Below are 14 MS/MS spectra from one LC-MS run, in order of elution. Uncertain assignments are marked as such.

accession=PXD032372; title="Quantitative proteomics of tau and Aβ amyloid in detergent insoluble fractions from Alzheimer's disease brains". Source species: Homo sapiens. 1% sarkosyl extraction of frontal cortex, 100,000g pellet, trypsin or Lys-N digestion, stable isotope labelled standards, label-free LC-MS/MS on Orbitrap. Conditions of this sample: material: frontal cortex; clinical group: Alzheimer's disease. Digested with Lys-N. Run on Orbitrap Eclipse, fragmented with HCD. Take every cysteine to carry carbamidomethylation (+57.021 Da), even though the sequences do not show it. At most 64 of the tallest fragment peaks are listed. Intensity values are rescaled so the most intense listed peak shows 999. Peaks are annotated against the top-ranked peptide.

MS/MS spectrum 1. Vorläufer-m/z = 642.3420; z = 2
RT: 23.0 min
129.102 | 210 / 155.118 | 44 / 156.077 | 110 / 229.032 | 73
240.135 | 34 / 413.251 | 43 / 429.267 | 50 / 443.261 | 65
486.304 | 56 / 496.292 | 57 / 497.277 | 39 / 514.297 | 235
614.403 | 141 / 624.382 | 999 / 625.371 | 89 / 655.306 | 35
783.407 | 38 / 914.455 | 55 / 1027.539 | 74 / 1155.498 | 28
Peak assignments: 156.077 y1 +H | 655.306 y5 | 783.407 y6 +K | 914.455 y7 +M | 1027.539 y8 +I | 240.135 b2-NH3
First choice: KQIMKEIQEH (0.90)
Elemental formula: C55H94N16O17S | Precursor error: -0.7 ppm

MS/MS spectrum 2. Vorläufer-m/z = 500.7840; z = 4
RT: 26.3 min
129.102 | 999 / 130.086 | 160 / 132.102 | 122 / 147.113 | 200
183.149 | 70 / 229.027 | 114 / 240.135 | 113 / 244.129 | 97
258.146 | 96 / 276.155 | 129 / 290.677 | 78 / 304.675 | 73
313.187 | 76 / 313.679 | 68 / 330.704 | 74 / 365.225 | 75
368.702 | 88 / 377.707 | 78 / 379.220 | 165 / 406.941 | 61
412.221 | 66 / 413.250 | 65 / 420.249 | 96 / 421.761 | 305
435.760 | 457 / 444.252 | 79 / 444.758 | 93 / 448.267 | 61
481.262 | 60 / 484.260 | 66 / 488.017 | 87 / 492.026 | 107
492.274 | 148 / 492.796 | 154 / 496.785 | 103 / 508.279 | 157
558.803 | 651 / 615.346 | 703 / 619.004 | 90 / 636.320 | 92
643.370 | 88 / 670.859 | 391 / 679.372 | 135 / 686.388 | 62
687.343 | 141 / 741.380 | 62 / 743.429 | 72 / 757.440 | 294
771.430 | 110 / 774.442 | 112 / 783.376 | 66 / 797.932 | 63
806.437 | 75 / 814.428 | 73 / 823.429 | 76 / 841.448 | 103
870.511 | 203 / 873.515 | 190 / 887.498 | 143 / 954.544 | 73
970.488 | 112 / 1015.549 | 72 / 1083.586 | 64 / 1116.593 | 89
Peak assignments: 147.113 y1 +K | 276.155 y2 +E | 887.498 y8 | 444.252 y8^2 | 1015.549 y9 +Q | 508.279 y9^2 | 1116.593 y10 +T | 558.803 y10^2 | 615.346 y11^2 +I | 679.372 y12^2 +Q | 643.370 b6 | 771.430 b7 +Q | 806.437 b15^2 | 129.102 y1-H2O | 130.086 y1-NH3 | 258.146 y2-H2O | 670.859 y12-NH3^2 | 814.428 y15-NH3^2 | 313.187 b6-H2O^2 | 313.679 b6-NH3^2 | 377.707 b7-NH3^2 | 797.932 b15-NH3^2
First choice: KVKDATQITQGPRSTIEK (0.90)
Elemental formula: C85H150N26O29 | Precursor error: +0.3 ppm

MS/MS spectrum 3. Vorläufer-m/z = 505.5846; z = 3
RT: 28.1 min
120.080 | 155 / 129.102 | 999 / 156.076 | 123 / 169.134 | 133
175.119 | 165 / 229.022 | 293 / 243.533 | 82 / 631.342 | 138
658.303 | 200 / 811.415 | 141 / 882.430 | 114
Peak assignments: 175.119 y1 +R | 631.342 y5 | 658.303 b6
First choice: KAVDEDPENQTLR (0.90)
Elemental formula: C62H103N19O25 | Precursor error: -3.5 ppm

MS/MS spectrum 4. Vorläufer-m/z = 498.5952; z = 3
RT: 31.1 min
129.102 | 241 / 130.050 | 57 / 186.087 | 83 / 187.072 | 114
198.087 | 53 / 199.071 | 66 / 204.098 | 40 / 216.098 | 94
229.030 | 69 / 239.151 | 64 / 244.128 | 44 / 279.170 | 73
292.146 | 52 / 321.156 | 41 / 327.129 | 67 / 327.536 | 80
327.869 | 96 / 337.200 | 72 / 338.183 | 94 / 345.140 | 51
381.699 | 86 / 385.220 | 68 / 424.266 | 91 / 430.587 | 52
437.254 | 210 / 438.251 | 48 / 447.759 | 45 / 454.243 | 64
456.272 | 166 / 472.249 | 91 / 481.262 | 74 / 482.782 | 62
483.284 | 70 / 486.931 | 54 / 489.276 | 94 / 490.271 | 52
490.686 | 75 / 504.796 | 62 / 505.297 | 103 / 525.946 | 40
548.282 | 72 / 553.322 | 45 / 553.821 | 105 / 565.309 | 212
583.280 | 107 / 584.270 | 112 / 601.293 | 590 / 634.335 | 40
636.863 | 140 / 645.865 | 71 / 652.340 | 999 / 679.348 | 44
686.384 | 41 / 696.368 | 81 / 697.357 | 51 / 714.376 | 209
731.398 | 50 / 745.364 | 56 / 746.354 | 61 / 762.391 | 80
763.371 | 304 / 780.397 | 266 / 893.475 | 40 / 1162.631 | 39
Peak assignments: 338.183 y2 +RY | 437.254 y3 +V | 565.309 y4 +Q | 652.340 y5 +S | 780.397 y6 +Q | 893.475 y7 +L | 385.220 b3 +KQQ | 472.249 b4 +S | 601.293 b5 +E | 714.376 b6 +L | 321.156 y2-NH3 | 548.282 y4-NH3 | 634.335 y5-H2O | 762.391 y6-H2O | 763.371 y6-NH3 | 381.699 y6-H2O^2 | 239.151 b2-H2O | 454.243 b4-H2O | 583.280 b5-H2O | 584.270 b5-NH3 | 292.146 b5-H2O^2 | 696.368 b6-H2O | 697.357 b6-NH3 | 686.384 a6 | 198.087 int QS-H2O | 216.098 int QS | 327.129 int QSE-H2O | 345.140 int QSE
First choice: KQQSELQSQVRY (0.99)
Elemental formula: C63H104N20O22 | Precursor error: +0.2 ppm

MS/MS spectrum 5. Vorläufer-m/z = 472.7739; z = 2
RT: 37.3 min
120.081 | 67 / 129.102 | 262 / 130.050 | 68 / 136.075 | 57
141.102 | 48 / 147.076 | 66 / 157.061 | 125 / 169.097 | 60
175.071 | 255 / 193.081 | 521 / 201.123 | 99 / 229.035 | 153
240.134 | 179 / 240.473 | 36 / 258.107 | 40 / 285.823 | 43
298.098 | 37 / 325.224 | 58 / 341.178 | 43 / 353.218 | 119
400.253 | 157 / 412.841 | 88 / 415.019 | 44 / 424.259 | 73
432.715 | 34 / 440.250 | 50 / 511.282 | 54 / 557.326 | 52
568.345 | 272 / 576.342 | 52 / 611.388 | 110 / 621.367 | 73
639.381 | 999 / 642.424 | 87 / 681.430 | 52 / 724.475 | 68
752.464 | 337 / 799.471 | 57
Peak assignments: 193.081 y2 +SS | 400.253 b4 | 568.345 b6 +PA | 639.381 b7 +A | 752.464 b8 +I | 175.071 y2-H2O | 621.367 b7-H2O | 611.388 a7 | 141.102 int AP-CO | 169.097 int AP | 201.123 int SL | 240.134 int APA | 353.218 int LAPA | 440.250 int PAAIS
First choice: KSLAPAAISS (0.90)
Elemental formula: C41H73N11O14 | Precursor error: -0.6 ppm

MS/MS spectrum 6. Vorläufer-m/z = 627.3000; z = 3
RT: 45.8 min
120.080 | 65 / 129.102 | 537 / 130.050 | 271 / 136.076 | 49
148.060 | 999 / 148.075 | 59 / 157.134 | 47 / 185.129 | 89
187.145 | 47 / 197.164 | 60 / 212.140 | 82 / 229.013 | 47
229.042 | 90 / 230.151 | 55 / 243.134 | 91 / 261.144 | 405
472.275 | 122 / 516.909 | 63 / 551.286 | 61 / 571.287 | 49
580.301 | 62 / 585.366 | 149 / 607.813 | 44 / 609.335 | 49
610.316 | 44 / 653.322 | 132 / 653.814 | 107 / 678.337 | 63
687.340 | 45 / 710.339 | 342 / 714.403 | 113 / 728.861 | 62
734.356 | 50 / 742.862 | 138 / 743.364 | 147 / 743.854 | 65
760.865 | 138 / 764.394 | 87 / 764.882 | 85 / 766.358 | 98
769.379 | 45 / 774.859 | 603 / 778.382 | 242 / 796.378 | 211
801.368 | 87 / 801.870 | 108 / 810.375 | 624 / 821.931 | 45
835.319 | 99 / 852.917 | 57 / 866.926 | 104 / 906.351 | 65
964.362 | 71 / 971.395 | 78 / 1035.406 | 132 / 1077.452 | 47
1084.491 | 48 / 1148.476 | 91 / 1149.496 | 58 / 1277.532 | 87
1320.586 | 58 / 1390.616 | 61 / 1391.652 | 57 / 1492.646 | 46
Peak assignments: 148.060 y1 +E | 261.144 y2 +L | 230.151 b2 +KT | 472.275 b4 +LE | 585.366 b5 +I | 714.403 b6 +E | 551.286 b9^2 +ACR | 653.322 b11^2 +GM[Oxidation] | 710.339 b12^2 +N | 774.859 b13^2 +E | 810.375 b14^2 +A | 866.926 b15^2 +L | 130.050 y1-H2O | 243.134 y2-H2O | 1077.452 y9-H2O | 1148.476 y10-H2O | 1277.532 y11-H2O | 1390.616 y12-H2O | 212.140 b2-H2O | 571.287 b10-NH3^2 | 766.358 b13-NH3^2 | 801.368 b14-H2O^2 | 801.870 b14-NH3^2 | 157.134 int AL-CO | 185.129 int AL
First choice: KTLEIEACRGM[Oxidation]NEALE (0.99)
Elemental formula: C76H130N22O29S2 | Precursor error: -1.8 ppm

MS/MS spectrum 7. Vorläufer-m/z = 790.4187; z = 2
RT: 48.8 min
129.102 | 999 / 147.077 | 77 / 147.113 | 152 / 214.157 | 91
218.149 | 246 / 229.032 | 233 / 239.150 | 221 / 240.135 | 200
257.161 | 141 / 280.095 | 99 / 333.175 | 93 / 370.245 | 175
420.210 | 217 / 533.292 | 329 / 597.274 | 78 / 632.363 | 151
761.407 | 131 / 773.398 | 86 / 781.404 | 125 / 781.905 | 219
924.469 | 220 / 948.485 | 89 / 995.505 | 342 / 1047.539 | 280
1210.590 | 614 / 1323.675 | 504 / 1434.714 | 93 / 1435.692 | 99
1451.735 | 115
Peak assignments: 147.113 y1 +K | 218.149 y2 +A | 333.175 y3 +D | 420.210 y4 +S | 533.292 y5 +L | 632.363 y6 +V | 761.407 y7 +E | 924.469 y8 +Y | 995.505 y9 +A | 1210.590 y11 +SQ | 1323.675 y12 +I | 1451.735 y13 +Q | 257.161 b2 +KQ | 370.245 b3 +I | 948.485 b8 | 1047.539 b9 +V | 129.102 y1-H2O | 1434.714 y13-NH3 | 239.150 b2-H2O | 240.135 b2-NH3 | 781.404 prec-H2O^2 | 781.905 prec-NH3^2
First choice: KQISQAYEVLSDAK (0.99)
Elemental formula: C69H114N18O24 | Precursor error: -1.6 ppm

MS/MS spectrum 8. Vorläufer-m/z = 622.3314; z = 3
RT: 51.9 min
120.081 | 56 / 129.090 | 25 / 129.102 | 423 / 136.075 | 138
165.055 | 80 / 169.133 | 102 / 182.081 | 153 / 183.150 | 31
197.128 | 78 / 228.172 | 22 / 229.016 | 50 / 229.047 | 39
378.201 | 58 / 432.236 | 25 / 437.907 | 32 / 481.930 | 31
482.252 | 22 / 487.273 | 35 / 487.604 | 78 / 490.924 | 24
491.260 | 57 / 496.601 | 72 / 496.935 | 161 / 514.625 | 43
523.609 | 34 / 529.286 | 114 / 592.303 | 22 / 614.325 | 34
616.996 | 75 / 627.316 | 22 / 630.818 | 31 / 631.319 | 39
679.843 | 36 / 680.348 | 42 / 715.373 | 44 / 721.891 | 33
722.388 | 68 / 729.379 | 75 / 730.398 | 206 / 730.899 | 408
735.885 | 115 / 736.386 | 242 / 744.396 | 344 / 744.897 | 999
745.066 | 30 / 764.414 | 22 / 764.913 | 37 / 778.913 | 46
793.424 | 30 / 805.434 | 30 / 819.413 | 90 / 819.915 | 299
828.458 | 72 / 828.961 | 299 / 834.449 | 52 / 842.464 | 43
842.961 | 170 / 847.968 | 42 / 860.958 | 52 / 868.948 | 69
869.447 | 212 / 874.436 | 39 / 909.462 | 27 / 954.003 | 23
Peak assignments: 182.081 y1 +Y | 378.201 y3 +PV | 819.413 y14^2 | 868.948 y15^2 +V | 228.172 b2 +KV | 744.396 b13^2 | 842.464 b15^2 +PV | 735.885 b13-NH3^2 | 120.081 Imm-F | 136.075 Imm-Y
First choice: KVSLNCRARASPFPVY (0.90)
Elemental formula: C83H133N25O22S | Precursor error: -2.9 ppm

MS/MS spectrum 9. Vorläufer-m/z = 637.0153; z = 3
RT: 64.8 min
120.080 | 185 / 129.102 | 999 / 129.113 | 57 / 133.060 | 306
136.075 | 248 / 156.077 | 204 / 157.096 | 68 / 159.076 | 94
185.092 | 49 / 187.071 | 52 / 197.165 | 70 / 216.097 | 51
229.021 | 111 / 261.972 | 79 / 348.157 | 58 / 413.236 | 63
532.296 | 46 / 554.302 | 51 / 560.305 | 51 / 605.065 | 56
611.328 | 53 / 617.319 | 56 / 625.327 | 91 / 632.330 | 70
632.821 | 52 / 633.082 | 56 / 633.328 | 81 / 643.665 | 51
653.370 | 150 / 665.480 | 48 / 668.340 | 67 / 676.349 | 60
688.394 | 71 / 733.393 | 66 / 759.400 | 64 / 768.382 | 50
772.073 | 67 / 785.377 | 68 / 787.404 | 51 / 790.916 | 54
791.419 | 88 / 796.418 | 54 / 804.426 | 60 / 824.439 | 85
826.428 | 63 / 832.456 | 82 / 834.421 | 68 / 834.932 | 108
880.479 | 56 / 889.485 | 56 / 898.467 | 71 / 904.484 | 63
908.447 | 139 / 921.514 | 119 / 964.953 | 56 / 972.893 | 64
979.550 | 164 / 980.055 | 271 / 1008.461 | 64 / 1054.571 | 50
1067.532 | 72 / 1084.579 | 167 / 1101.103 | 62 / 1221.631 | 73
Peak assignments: 133.060 y1 +N | 921.514 y8 | 1084.579 y9 +Y | 1221.631 y10 +H | 611.328 y10^2 | 790.916 y13^2 +PYV | 834.421 y14^2 +S | 688.394 b6 | 413.236 b7^2 +H | 832.456 b14^2 | 904.484 y8-NH3 | 1067.532 y9-NH3 | 733.393 y12-H2O^2 | 880.479 b15-NH3^2 | 348.157 int SPY | 120.080 Imm-F | 129.113 Imm-R | 136.075 Imm-Y | 791.419 y13^2 iso1
First choice: KLSPYVHYTFRVTAIN (0.90)
Elemental formula: C90H137N23O23 | Precursor error: -0.9 ppm

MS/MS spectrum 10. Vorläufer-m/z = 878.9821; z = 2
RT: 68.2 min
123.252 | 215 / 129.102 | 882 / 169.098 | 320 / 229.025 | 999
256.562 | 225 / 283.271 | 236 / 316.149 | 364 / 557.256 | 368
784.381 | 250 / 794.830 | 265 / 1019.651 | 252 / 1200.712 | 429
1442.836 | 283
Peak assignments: 316.149 y3 +PAE | 557.256 y6 +PGS | 1200.712 b10
First choice: KLGQYIRLVEPGSPAE (0.60)

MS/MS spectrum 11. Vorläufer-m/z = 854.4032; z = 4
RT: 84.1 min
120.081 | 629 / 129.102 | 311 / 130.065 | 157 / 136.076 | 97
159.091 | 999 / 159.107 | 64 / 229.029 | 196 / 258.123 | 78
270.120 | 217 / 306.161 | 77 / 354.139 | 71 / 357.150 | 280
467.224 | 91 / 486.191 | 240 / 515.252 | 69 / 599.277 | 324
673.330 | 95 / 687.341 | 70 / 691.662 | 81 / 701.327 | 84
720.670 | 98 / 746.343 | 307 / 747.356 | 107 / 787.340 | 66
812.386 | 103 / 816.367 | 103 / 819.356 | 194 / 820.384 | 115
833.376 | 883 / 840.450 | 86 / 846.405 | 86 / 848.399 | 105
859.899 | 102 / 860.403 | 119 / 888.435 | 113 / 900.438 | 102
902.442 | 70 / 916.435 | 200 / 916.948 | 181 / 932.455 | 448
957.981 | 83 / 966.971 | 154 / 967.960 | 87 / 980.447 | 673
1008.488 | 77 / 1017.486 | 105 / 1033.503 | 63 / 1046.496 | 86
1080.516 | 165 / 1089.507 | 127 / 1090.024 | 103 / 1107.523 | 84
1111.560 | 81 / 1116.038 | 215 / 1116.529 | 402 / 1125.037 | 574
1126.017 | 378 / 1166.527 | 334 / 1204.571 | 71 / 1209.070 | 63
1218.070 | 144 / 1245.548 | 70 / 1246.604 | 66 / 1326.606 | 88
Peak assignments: 270.120 y2 +HN | 357.150 y3 +S | 486.191 y4 +E | 599.277 y5 +L | 746.343 y6 +F | 833.376 y7 +S | 980.447 y8 +F | 1166.527 y9 +W | 819.356 b7 | 932.455 b8 +I | 515.252 b9^2 +P | 1116.529 b10 +S | 687.341 b12^2 +EK | 859.899 b15^2 +SEE | 916.435 b16^2 +I | 966.971 b17^2 +T | 1017.486 b18^2 +T | 1089.507 b20^2 +GS | 1125.037 b21^2 +A | 1218.070 b22^2 +W | 812.386 b22^3 | 816.367 y7-NH3 | 1008.488 b18-H2O^2 | 1080.516 b20-H2O^2 | 1116.038 b21-H2O^2 | 1209.070 b22-H2O^2 | 1326.606 b24-NH3^2 | 258.123 int AW | 354.139 int ESH | 467.224 int LESH | 120.081 Imm-F | 159.091 Imm-W | 860.403 b15^2 iso1
First choice: KSACKEDIPSEKSEEITTGSAWFSFLESHN (0.99)
Elemental formula: C148H224N38O53S | Precursor error: +3.4 ppm

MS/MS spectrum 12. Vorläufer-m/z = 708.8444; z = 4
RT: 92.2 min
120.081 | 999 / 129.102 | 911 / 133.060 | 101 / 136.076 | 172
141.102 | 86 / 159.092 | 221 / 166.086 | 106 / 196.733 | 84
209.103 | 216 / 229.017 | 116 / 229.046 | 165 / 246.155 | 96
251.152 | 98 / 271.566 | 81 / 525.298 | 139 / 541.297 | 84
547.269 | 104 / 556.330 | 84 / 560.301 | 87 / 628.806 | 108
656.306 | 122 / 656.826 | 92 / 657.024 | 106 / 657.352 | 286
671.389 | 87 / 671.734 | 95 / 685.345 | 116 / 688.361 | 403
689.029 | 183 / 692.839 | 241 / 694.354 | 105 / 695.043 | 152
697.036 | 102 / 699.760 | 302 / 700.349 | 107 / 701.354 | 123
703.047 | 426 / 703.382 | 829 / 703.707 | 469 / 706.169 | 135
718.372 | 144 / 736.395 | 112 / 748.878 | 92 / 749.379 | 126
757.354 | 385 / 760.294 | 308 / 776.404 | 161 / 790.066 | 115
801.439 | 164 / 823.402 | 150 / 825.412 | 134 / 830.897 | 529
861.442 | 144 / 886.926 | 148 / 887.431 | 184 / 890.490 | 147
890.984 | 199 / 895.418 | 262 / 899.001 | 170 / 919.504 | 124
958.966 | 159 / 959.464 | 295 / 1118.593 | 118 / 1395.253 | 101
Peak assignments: 547.269 y9^2 | 628.806 y10^2 +Y | 692.839 y11^2 +Q | 757.354 y12^2 +E | 830.897 y13^2 +F | 958.966 y15^2 +QQ | 525.298 b5 | 688.361 b6 +Y | 801.439 b7 +I | 120.081 Imm-F | 136.076 Imm-Y | 959.464 y15^2 iso1
First choice: KPVAEYIDQQFEQYFRDESGLNR (0.90)
Elemental formula: C126H186N34O41 | Precursor error: -1.1 ppm

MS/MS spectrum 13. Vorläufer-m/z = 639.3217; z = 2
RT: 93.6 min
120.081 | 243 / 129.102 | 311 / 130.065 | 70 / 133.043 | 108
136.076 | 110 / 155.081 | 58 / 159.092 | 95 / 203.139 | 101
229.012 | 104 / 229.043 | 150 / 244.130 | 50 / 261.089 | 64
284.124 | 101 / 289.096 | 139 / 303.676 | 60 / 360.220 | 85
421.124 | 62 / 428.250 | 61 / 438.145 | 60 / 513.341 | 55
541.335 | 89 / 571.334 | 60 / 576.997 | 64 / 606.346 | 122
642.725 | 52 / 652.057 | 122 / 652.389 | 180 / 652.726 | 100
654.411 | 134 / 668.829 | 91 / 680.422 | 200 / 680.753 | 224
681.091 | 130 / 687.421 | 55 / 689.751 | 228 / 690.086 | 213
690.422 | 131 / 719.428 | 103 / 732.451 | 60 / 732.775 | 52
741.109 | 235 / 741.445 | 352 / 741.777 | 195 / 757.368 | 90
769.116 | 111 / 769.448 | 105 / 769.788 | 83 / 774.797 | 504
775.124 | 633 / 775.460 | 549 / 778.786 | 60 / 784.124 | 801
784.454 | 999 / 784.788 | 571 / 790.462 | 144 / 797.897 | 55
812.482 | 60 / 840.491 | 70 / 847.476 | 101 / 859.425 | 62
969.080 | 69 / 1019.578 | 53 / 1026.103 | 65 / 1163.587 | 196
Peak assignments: 438.145 y3 +CQM | 244.130 b2 +KD | 428.250 b4 +AL | 541.335 b5 +L | 654.411 b6 +L | 840.491 b7 +W | 261.089 y2-NH3 | 421.124 y3-NH3 | 513.341 a5 | 133.043 Imm-C(cam) | 159.092 Imm-W
First choice: KDALLLWCQM (0.90)
Elemental formula: C57H92N14O15S2 | Precursor error: -1.5 ppm

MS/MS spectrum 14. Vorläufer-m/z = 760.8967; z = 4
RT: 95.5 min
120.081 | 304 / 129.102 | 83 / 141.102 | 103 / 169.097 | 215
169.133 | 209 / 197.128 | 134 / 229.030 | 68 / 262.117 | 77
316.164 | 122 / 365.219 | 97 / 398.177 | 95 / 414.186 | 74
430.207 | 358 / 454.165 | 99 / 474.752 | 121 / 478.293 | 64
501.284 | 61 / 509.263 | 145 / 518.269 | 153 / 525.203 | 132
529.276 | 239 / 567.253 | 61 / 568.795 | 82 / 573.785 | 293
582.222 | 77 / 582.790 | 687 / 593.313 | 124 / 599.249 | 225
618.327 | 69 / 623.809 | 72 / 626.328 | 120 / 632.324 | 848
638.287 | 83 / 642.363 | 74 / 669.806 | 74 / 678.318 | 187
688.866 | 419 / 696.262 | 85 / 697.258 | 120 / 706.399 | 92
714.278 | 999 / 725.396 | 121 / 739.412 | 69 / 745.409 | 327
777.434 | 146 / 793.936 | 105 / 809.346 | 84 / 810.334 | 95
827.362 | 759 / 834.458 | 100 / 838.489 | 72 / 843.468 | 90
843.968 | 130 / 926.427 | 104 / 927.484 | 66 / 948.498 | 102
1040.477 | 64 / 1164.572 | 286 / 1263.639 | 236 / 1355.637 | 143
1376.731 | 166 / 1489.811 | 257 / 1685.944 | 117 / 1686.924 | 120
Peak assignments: 1164.572 y9 | 582.790 y9^2 | 1263.639 b10 | 632.324 b10^2 | 1376.731 b11 +L | 688.866 b11^2 | 593.313 b15^3 | 626.328 b16^3 +V | 573.785 y9-H2O^2 | 623.809 b10-NH3^2 | 120.081 Imm-F
First choice: KRMFESENKILSKEGVIHFLELYET (0.60)